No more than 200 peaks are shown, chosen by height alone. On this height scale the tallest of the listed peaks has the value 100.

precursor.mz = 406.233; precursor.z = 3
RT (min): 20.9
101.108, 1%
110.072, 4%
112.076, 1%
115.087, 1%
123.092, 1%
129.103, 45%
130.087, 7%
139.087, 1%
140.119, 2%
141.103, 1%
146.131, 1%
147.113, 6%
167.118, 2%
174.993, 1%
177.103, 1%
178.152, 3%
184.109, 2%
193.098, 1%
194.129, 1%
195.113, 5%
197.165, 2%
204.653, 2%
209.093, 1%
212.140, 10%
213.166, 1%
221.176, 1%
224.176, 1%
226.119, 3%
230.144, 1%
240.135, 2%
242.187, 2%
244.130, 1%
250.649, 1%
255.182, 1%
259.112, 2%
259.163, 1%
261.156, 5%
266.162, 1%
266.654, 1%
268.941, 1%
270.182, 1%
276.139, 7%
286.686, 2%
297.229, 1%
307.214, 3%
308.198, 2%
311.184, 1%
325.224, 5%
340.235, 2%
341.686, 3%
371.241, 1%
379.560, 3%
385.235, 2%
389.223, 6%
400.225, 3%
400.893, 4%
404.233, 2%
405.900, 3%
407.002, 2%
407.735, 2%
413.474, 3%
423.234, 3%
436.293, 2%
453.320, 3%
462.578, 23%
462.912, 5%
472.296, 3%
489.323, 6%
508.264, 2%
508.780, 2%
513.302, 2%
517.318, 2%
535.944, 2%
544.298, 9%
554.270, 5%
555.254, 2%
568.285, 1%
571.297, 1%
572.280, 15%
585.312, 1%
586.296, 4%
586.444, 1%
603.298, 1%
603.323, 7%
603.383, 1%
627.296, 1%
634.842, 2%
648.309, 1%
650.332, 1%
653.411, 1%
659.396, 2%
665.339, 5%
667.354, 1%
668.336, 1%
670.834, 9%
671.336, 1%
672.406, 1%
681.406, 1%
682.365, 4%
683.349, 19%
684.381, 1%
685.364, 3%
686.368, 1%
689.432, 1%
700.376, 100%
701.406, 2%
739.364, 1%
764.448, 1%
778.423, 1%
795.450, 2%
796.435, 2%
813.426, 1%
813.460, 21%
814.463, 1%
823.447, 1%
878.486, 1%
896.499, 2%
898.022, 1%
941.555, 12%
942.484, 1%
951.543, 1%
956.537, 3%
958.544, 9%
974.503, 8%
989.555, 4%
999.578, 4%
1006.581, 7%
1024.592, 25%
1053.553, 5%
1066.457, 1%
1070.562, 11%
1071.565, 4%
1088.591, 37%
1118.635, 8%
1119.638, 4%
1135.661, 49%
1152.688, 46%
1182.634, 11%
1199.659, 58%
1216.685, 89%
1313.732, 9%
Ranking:
- KM[Oxidation]KLPGRENK (99%)
Chemical formula: C51H93N17O15S | Theoretical neutral mass: 1215.6758 Da | Source protein: Large ribosomal subunit protein eL18 (RPL18, Q07020) | Residues whose order the peaks leave open: G6-E8
Peaks accounted for: a1 at 101.108 | y1-18 at 129.103 | y1-17 at 130.087 | y1 at 147.113 | b2-64 at 212.140 | y2-17 at 244.130 | b4-17^2+ at 250.649 | b2-17 at 259.112 | b4^2+ at 259.163 | y2 at 261.156 | b2 at 276.139 | PGR internal at 311.184 | b3-64 at 340.235 | y6-18^2+ at 341.686 | M[Oxidation]KL internal at 389.223 | b3 at 404.233 | b4-64 at 453.320 | a4 at 489.323 | b4 at 517.318 | PGREN internal at 554.270 | y5-18 at 585.312 | y5-17 at 586.296 | y5 at 603.323 | y6-18 at 682.365 | y6-17 at 683.349 | y6 at 700.376 | y7-18 at 795.450 | y7-17 at 796.435 | y7 at 813.460 | y7 M+1 at 814.463 | y8 at 941.555 | b8 at 956.537 | b9-64 at 1006.581 | y9-64 at 1024.592 | b9-17 at 1053.553 | y9 at 1088.591 | p at 1216.685

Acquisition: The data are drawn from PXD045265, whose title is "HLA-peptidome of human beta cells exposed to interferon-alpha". Taxon: Homo sapiens. Immunopeptidomics of the human ECN90 beta-cell line, resting or exposed to interferon-alpha, to see how the cytokine changes the HLA class I peptide repertoire. Only interferon-alpha-treated runs are present in this subset, with biological replicates split into odd and even HPLC fractions. Sample details: strain: ECN90 beta-cell line; material: pancreatic beta cells; treatment: interferon-alpha; fraction: even HPLC fractions pool. No digest: the peptides were measured without adding a protease. The peptides were measured on Q Exactive HF.